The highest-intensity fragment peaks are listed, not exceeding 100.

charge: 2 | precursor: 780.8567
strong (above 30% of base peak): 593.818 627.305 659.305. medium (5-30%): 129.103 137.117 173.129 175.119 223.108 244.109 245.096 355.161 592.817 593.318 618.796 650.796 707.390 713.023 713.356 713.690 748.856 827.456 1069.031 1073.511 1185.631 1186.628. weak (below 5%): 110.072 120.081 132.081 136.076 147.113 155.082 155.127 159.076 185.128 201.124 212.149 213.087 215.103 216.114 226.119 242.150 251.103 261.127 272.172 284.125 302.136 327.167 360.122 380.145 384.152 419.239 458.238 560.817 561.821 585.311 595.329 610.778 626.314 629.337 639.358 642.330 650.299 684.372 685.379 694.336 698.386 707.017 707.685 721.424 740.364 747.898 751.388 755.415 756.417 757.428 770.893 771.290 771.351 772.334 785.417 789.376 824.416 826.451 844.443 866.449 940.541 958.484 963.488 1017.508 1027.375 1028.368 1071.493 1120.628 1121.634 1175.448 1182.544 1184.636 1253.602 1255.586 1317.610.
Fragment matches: {"175.119": "y1+ +R", "707.390": "y6+", "844.443": "y7+ +H", "958.484": "y8+ +N", "1073.511": "y9+ +D", "610.778": "y10++ +M(+15.99)", "1317.610": "y11+ +P", "659.305": "y11++", "244.109": "b2+ +GW", "1253.602": "y11-CH4SO+", "627.305": "y11-CH4SO++", "650.299": "y11-H2O++", "650.796": "y11-NH3++", "216.114": "a2+", "748.856": "precursor-CH4SO++", "772.334": "precursor-NH3++", "360.122": "int. PM(+15.99)D", "110.072": "immonium H", "136.076": "immonium Y"}
Best hit: GWPM(+15.99)DNHGNYVVR, 0.99
Chemical formula: C68H97N21O20S
Theoretical neutral mass: 1559.6939 Da
Mass error: +3.1 ppm
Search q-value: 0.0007
Order taken from the database: G1-W2, G8-V12

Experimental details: The specimen is from Drosophila melanogaster. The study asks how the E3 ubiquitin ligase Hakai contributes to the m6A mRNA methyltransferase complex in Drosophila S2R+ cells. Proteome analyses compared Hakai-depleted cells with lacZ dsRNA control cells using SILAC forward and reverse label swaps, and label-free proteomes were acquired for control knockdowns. Sample conditions: strain: S2R+; material: cells; silac mix: Hakai knockdown (heavy) vs lacZ control knockdown (light), forward. Cleaved with trypsin. Instrument: Q Exactive Plus (fragmentation by HCD).